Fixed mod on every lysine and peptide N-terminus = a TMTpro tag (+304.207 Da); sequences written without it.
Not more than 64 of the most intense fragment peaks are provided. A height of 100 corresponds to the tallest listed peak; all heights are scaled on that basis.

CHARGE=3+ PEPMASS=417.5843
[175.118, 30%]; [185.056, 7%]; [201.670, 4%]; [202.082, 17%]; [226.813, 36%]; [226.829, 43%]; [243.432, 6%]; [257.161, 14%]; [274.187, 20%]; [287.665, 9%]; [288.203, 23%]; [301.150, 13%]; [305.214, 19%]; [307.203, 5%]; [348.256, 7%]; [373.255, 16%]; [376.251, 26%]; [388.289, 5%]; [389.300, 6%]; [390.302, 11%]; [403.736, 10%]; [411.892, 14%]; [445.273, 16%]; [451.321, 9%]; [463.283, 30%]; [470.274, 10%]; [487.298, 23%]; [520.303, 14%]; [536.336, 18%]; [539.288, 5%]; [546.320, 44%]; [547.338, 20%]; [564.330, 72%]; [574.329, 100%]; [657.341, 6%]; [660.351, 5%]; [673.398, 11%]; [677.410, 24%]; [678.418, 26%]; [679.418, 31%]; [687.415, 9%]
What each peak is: 175.118 [y1 +R] | 274.187 [y2 +V] | 373.255 [y3 +V] | 487.298 [y4 +N] | 574.329 [y5 +S] | 287.665 [y5²⁺] | 687.415 [y6 +I] | 376.251 [b1 +A] | 463.283 [b2 +S] | 564.330 [b3 +T] | 677.410 [b4 +I] | 257.161 [y2-NH3] | 470.274 [y4-NH3] | 445.273 [b2-H2O] | 546.320 [b3-H2O] | 348.256 [a1] | 536.336 [a3] | 202.082 [internal SN] | 301.150 [internal SNV] | 305.214 [tag ion]
Candidate: ASTISNVVR - 99%
Formula: C47[13C]7H96N14[15N]2O17
Theoretical neutral mass: 1249.7315 Da
Matched intensity: 63%
Cleavages seen: 8 of 8
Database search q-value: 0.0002
Measured neutral mass: 1249.731 Da

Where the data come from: The digest was prepared with trypsin. For these measurements the instrument was Orbitrap Fusion Lumos.